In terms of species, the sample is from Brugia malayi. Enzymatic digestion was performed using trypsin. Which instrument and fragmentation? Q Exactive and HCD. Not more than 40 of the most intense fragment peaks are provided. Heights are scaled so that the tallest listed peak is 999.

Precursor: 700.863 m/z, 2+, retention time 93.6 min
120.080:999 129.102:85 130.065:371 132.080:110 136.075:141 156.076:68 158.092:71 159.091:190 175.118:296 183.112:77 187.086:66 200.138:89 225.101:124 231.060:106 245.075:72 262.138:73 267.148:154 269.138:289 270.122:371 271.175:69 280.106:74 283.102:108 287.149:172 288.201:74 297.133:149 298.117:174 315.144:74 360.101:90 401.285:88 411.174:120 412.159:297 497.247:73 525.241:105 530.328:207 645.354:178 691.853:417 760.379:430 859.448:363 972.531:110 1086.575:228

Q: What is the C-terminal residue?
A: Arginine, written R.

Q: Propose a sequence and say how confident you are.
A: QWNLVDDELLR [0.99]

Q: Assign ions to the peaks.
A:
y6: 760.38
precursor-H2O++: 691.85
y7: 859.45
b3-NH3: 412.16
y1: 175.12
y9: 1086.58
y4: 530.33
imm(W): 159.09
y5: 645.35
b2-NH3: 298.12
a2: 287.15
b2-H2O: 297.13
b3-H2O: 411.17
y8: 972.53
int. DD: 231.06
b4-NH3: 525.24
int. DDE: 360.10
y3: 401.29
b2: 315.14
y2: 288.20
int. DE: 245.08
y1-NH3: 158.09
y2-NH3: 271.18